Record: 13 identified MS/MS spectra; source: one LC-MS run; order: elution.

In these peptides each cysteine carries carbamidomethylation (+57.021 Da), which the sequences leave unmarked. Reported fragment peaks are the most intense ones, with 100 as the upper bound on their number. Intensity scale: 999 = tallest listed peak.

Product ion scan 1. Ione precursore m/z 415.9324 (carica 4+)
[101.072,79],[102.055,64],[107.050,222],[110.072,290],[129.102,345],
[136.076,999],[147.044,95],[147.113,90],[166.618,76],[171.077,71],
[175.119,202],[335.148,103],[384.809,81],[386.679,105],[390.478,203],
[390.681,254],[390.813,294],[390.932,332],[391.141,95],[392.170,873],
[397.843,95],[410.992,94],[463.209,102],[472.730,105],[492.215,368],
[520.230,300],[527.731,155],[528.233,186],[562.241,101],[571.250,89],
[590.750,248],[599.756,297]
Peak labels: y(1) 175.119, y(2) 335.148, y(3) 392.170, y(4) 463.209, y(5) 520.230, b(9)(2+) 492.215, b(10)(2+) 527.731, b(11)(2+) 571.250, b(12)(2+) 599.756, b(11)-18(2+) 562.241, b(12)-18(2+) 590.750, immonium E 102.055, immonium H 110.072, b(10)(2+) M+1 528.233
First choice: SESHVDRGDASGAGCR (prob. 0.90)

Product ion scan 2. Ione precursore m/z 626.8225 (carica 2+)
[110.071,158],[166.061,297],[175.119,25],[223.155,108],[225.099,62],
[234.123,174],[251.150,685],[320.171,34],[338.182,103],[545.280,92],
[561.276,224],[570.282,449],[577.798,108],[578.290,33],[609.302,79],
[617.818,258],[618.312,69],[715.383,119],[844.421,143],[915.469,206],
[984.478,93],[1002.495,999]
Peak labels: y(1) 175.119, y(5) 545.280, y(7) 715.383, y(8) 844.421, y(9) 915.469, y(10) 1002.495, y(11)(2+) 570.282, b(2) 251.150, b(3) 338.182, b(6) 609.302, y(10)-18 984.478, y(11)-18(2+) 561.276, b(3)-18 320.171, a(2) 223.155, p-18(2+) 617.818, p-17(2+) 618.312, internal HS 225.099, immonium H 110.071
First choice: IHSAEAVNAANR (prob. 0.99)

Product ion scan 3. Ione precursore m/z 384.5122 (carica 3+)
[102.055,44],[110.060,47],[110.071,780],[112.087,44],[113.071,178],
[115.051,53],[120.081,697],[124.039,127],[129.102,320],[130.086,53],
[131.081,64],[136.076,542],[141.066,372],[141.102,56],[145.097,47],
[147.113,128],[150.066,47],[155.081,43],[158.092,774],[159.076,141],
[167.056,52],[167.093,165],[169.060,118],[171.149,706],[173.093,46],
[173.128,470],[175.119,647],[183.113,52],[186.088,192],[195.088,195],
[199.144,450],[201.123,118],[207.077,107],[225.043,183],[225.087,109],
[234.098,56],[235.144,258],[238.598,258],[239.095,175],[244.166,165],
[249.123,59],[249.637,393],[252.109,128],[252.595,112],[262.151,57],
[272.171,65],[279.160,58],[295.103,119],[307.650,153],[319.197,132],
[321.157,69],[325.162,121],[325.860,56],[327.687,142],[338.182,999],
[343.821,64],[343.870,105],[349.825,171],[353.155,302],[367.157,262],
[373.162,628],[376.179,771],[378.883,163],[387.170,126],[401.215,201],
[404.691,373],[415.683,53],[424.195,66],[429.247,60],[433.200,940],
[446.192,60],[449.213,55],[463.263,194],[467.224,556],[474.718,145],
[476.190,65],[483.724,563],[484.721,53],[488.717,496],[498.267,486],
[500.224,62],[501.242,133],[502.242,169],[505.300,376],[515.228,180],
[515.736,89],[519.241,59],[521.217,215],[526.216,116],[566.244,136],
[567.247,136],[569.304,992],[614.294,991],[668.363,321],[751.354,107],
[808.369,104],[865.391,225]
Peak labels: y(1) 175.119, y(2) 338.182, y(3) 467.224, y(4) 614.294, y(4)(2+) 307.650, y(5) 751.354, y(5)(2+) 376.179, y(6) 808.369, y(6)(2+) 404.691, y(7) 865.391, y(7)(2+) 433.200, y(8)(2+) 483.724, y(9)(2+) 519.241, b(2) 186.088, y(2)-17 321.157, y(3)-18 449.213, y(7)-18(2+) 424.195, y(8)-18(2+) 474.718, b(2)-17 169.060, a(2) 158.092, internal GG 115.051, internal TG-28 131.081, internal TG-18 141.066, internal AT-28 145.097, internal AT-18 155.081, internal TG 159.076, internal GH-28 167.093, internal AT 173.093, internal GH 195.088, internal GGH 252.109, internal TGGH 353.155, immonium E 102.055, immonium H 110.071, immonium R-17 112.087, immonium F 120.081, immonium Y 136.076
First choice: NATGGHFEYR (prob. 0.99)

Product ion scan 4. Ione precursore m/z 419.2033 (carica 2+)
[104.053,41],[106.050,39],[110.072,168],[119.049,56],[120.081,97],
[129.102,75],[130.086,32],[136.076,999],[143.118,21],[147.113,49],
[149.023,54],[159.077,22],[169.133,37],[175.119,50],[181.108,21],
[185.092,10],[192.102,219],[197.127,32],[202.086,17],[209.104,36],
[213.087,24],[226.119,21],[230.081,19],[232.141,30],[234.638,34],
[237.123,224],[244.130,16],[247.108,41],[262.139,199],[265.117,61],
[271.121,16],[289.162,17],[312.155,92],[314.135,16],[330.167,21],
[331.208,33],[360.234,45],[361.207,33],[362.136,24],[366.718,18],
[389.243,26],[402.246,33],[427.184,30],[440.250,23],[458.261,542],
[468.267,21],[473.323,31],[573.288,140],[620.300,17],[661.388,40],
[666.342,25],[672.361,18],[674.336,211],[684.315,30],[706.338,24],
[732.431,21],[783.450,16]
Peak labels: y(1) 147.113, y(2) 262.139, y(3) 361.207, y(4) 458.261, y(5) 573.288, y(6) 674.336, b(2) 265.117, y(1)-18 129.102, y(1)-17 130.086, y(2)-18 244.130, y(4)-18 440.250, b(2)-18 247.108, b(3)-18 362.136, a(2) 237.123, internal PV-28 169.133, internal DP-28 185.092, internal PV 197.127, internal DP 213.087, internal DPV 312.155, internal TDP 314.135, internal DPVD 427.184, immonium Y 136.076
First choice: YTDPVDK (prob. 0.99)

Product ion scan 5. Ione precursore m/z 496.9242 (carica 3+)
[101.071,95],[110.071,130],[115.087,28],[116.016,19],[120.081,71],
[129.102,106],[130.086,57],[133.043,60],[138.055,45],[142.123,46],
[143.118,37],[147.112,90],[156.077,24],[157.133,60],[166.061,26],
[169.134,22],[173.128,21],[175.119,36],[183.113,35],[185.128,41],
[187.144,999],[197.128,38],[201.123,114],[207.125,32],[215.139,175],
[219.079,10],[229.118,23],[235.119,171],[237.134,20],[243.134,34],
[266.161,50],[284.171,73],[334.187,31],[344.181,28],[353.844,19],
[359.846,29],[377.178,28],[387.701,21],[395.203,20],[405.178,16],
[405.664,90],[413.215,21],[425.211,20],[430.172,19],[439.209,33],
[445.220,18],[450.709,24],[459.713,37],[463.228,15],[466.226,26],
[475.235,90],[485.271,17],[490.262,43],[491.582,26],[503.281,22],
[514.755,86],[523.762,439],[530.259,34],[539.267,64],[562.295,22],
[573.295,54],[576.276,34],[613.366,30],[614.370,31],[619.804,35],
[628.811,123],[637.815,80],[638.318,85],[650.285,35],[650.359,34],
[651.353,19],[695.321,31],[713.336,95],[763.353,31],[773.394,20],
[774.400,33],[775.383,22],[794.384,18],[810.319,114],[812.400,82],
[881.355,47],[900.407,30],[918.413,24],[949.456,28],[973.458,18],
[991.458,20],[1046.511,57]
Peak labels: y(1) 147.112, y(2) 284.171, y(3) 413.215, y(4) 576.276, y(5) 713.336, y(6) 812.400, y(7) 949.456, y(7)(2+) 475.235, y(8) 1046.511, y(8)(2+) 523.762, y(9)(2+) 573.295, y(10)(2+) 637.815, b(2) 215.139, b(3) 344.181, y(1)-18 129.102, y(1)-17 130.086, y(2)-18 266.161, y(3)-18 395.203, y(5)-18 695.321, y(7)-18(2+) 466.226, y(8)-18(2+) 514.755, y(10)-18(2+) 628.811, b(2)-18 197.128, a(2) 187.144, internal EV-28 201.123, internal PH-28 207.125, internal EV 229.118, internal PH 235.119, internal HV 237.134, internal IE 243.134, internal VPH 334.187, internal HYE 430.172, internal EVPH 463.228, internal PHVHYE 763.353, immonium H 110.071, y(10)(2+) M+1 638.318
First choice: TIEVPHVHYEHK (prob. 0.99)

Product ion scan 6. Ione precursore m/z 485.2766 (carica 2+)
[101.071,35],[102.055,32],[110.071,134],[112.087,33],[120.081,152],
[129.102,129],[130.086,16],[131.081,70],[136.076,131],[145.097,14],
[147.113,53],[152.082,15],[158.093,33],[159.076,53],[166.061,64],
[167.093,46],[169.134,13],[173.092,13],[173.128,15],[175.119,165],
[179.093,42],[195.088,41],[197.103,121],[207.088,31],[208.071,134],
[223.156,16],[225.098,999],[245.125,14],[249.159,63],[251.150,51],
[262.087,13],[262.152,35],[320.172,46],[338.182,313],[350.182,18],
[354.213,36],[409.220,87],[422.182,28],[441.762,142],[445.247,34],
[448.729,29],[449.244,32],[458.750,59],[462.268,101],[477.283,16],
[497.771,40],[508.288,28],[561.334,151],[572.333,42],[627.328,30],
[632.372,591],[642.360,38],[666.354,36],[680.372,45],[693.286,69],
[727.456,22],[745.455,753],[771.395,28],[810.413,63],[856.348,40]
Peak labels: y(1) 175.119, y(2) 262.152, y(4) 462.268, y(5) 561.334, y(6) 632.372, y(7) 745.455, y(8)(2+) 441.762, b(2) 225.098, b(3) 338.182, b(4) 409.220, b(5) 508.288, y(1)-17 158.093, y(2)-17 245.125, b(2)-18 207.088, b(3)-18 320.172, a(2) 197.103, internal HL-28 223.156, internal HL 251.150, immonium H 110.071, immonium R-17 112.087
First choice: SHLAVSLSR (prob. 0.99)

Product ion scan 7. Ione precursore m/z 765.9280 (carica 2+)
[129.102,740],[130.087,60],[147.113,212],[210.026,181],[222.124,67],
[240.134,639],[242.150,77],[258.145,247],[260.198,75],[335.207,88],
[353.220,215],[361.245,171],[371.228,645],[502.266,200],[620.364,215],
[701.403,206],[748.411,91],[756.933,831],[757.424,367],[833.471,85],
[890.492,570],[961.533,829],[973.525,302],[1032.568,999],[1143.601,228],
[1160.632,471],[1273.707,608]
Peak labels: y(1) 147.113, y(2) 260.198, y(3) 361.245, y(6) 620.364, y(8) 833.471, y(9) 890.492, y(10) 961.533, y(11) 1032.568, y(12) 1160.632, y(13) 1273.707, y(14)(2+) 701.403, b(2) 258.145, b(3) 371.228, y(1)-18 129.102, y(1)-17 130.087, y(12)-17 1143.601, b(2)-18 240.134, b(3)-18 353.220, p-18(2+) 756.933, p-17(2+) 757.424, internal LQ 242.150
First choice: EKLQAAGNVTSATLK (prob. 0.99)

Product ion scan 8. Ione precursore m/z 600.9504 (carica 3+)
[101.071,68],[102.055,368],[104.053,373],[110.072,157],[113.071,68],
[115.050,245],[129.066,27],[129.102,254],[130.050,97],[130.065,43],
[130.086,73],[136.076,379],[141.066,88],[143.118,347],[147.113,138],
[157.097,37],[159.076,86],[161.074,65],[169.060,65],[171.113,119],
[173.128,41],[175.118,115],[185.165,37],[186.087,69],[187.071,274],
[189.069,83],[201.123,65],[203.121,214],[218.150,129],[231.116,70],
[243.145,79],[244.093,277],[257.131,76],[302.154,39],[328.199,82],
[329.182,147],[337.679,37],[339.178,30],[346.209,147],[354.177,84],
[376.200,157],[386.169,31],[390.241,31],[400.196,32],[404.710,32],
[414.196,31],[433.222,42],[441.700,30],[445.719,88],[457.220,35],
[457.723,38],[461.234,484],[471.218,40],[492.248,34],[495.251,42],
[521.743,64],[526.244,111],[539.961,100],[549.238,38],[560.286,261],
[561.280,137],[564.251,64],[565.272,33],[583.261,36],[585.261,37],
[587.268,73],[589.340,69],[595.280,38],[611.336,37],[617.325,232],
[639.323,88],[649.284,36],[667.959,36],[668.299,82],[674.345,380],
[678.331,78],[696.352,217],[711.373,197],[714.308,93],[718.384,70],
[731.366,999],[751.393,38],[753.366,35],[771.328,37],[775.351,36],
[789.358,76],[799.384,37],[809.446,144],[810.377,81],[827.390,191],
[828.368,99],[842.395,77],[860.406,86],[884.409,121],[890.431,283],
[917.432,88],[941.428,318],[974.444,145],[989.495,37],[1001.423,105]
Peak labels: y(1) 147.113, y(2) 218.150, y(3) 346.209, y(4) 461.234, y(6) 617.325, y(7) 674.345, y(7)(2+) 337.679, y(8) 731.366, y(9) 860.406, y(10) 917.432, y(11) 974.444, b(2) 171.113, b(3) 302.154, b(5) 526.244, b(6) 639.323, b(7) 696.352, b(8) 827.390, b(8)(2+) 414.196, b(9) 884.409, b(10) 941.428, b(10)(2+) 471.218, b(12)(2+) 564.251, y(1)-18 129.102, y(1)-17 130.086, y(2)-17 201.123, y(3)-18 328.199, y(3)-17 329.182, y(9)-18 842.395, b(7)-18 678.331, a(2) 143.118, a(6) 611.336, p-17(3+) 595.280, internal GG 115.050, internal GV 157.097, internal GE-28 159.076, internal GM-28 161.074, internal GE-18 169.060, internal GE 187.071, internal GM 189.069, internal DQ 244.093, immonium Q 101.071, immonium E 102.055, immonium M 104.053, immonium H 110.072
First choice: LGMHSLGMGGEGGGVDQAK (prob. 0.99)

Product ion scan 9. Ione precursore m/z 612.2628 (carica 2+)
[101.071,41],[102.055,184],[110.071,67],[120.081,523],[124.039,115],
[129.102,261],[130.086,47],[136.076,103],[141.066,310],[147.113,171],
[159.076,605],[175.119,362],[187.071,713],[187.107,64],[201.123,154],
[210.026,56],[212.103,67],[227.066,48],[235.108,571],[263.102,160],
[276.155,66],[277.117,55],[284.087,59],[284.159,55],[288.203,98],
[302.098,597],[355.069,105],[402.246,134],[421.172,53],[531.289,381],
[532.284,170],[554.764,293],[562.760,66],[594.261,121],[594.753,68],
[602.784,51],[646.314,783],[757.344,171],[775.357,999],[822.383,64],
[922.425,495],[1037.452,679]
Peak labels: y(1) 175.119, y(2) 288.203, y(3) 402.246, y(4) 531.289, y(5) 646.314, y(6) 775.357, y(7) 922.425, y(8) 1037.452, b(2) 187.071, b(3) 302.098, y(6)-18 757.344, b(3)-18 284.087, a(2) 159.076, internal DF-28 235.108, internal DF 263.102, internal FE 277.117, immonium E 102.055, immonium F 120.081
First choice: GEDFEDENIR (prob. 0.99)

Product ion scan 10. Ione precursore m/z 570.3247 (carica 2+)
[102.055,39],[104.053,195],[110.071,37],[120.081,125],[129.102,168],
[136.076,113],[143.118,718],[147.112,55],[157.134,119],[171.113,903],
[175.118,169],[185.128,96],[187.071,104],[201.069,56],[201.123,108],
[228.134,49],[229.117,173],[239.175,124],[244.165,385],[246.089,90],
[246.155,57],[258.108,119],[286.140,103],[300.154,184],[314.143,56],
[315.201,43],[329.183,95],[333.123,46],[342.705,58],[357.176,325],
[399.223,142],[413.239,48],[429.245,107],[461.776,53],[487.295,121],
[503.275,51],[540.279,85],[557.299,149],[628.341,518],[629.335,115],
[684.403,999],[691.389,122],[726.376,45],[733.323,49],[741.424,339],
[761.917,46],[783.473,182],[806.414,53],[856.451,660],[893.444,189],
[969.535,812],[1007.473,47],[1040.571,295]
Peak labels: y(1) 147.112, y(2) 244.165, y(3) 315.201, y(4) 429.245, y(5) 557.299, y(6) 628.341, y(7) 741.424, y(8) 856.451, y(9) 969.535, y(10) 1040.571, b(2) 171.113, b(4) 399.223, y(1)-18 129.102, y(5)-17 540.279, a(2) 143.118, internal AL-28 157.134, internal AL 185.128, internal LD-28 201.123, internal LD 229.117, internal ALD 300.154, internal AQN 314.143, internal ALDL 413.239
First choice: VALDLAQNAPK (prob. 0.99)
Another precursor seems to contribute: MNSDGFLQAR/2 at m/z 569.77, with y(1) 175.118, b(2) 246.089, y(2) 246.155, b(3) 333.123, y(4) 487.295, y(6) 691.389, y(7) 806.414, y(8) 893.444

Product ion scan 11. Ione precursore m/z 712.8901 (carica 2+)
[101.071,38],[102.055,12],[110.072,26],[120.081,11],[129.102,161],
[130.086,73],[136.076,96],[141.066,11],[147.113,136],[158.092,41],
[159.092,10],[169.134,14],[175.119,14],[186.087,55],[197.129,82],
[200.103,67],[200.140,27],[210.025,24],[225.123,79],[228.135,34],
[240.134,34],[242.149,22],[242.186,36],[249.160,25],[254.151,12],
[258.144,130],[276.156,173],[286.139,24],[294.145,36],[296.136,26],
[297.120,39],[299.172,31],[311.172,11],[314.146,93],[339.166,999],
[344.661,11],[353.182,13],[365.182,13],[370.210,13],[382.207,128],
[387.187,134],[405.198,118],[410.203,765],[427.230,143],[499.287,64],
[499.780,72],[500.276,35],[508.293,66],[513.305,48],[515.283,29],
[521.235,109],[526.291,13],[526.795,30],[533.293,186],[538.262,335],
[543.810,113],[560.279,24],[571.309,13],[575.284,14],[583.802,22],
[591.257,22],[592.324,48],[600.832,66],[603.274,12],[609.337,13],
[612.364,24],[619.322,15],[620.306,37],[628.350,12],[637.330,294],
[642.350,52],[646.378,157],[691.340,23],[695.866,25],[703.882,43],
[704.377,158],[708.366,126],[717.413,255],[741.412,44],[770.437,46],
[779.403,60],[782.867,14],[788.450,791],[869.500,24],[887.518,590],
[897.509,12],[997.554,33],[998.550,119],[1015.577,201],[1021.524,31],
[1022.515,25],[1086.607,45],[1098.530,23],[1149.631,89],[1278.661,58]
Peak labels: y(1) 147.113, y(2) 276.156, y(3) 405.198, y(4) 533.293, y(5) 646.378, y(6) 717.413, y(7) 788.450, y(8) 887.518, y(9) 1015.577, y(9)(2+) 508.293, y(10) 1086.607, y(10)(2+) 543.810, y(11)(2+) 600.832, b(2) 225.123, b(3) 339.166, b(4) 410.203, b(5) 538.262, b(6) 637.330, b(7) 708.366, b(8) 779.403, b(11) 1149.631, b(12) 1278.661, y(1)-18 129.102, y(1)-17 130.086, y(2)-18 258.144, y(3)-18 387.187, y(4)-18 515.283, y(7)-18 770.437, y(8)-18 869.500, y(9)-17 998.550, y(9)-18(2+) 499.287, y(9)-17(2+) 499.780, y(11)-17(2+) 592.324, b(5)-17 521.235, b(6)-18 619.322, b(6)-17 620.306, b(7)-17 691.340, a(2) 197.129, a(3) 311.172, a(4) 382.207, a(6) 609.337, p-18(2+) 703.882, p-17(2+) 704.377, internal NA-28 158.092, internal NA 186.087, internal AQ 200.103, internal LN-28 200.140, internal LN 228.135, internal VAA 242.149, internal LK 242.186, internal LNA 299.172, internal NAQ 314.146, internal AQVA 370.210, internal LNAQ 427.230, immonium Q 101.071, immonium E 102.055
First choice: (pyro)-QLNAQVAALKEEK (prob. 0.99)

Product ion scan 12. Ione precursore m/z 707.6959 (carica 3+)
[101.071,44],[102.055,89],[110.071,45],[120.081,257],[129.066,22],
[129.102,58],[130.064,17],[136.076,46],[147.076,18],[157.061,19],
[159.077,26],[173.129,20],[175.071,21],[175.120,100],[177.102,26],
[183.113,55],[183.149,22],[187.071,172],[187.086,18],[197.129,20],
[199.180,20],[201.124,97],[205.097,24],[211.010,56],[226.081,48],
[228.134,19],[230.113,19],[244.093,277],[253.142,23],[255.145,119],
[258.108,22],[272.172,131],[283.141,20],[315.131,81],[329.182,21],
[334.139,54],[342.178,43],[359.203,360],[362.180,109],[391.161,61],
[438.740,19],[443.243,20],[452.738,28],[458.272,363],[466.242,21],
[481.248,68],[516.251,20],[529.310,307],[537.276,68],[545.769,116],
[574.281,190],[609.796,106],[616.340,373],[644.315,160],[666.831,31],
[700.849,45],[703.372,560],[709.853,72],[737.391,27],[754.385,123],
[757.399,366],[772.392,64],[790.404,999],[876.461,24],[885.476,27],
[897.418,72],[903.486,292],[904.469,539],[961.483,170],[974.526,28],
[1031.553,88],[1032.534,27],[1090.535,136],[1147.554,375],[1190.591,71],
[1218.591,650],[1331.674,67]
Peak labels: y(1) 175.120, y(2) 272.172, y(3) 359.203, y(4) 458.272, y(5) 529.310, y(6) 616.340, y(7) 703.372, y(8) 790.404, y(9) 903.486, y(10) 974.526, y(11) 1031.553, b(3) 362.180, b(5) 516.251, b(6) 644.315, b(7) 757.399, b(8) 904.469, b(8)(2+) 452.738, b(9) 961.483, b(9)(2+) 481.248, b(10) 1090.535, b(10)(2+) 545.769, b(11) 1147.554, b(11)(2+) 574.281, b(12) 1218.591, b(12)(2+) 609.796, b(13) 1331.674, b(14)(2+) 709.853, y(2)-17 255.145, y(3)-17 342.178, y(8)-18 772.392, y(9)-18 885.476, y(9)-18(2+) 443.243, b(14)-18(2+) 700.849, a(2) 197.129, a(12) 1190.591, internal GA 129.066, internal SS-28 147.076, internal SS-18 157.061, internal SA 159.077, internal LS-28 173.129, internal SS 175.071, internal FG-28 177.102, internal LS-18 183.113, internal GE 187.071, internal LS 201.124, internal FG 205.097, internal GEG-18 226.081, internal GEG 244.093, internal EGA 258.108, internal PGQ 283.141, internal GEGA 315.131, internal GALS 329.182, internal FGE 334.139, internal FGEG 391.161, immonium Q 101.071, immonium E 102.055, immonium H 110.071, immonium F 120.081
First choice: (pyro)-QIHPGQLFGEGALSSSAVSPR (prob. 0.99)

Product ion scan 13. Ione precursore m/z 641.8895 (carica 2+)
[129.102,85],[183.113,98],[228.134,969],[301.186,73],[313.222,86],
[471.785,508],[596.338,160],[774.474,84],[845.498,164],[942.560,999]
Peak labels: y(8) 774.474, y(10) 942.560, y(10)(2+) 471.785, b(3) 228.134, y(1)-18 129.102
First choice: AGVLPAGLSAVLSK (prob. 0.90)

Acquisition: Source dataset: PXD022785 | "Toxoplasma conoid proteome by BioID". The sample material stems from Toxoplasma gondii RH. Experimental condition: strain: RH Δku80 TATi; material: tachyzoites; treatment: biotin; dose: 150 µM; time: 24 h; medium: ED1 medium in human foreskin fibroblasts; extract: streptavidin pulldown. Protease for the digest: trypsin. Instrument of acquisition: Q Exactive.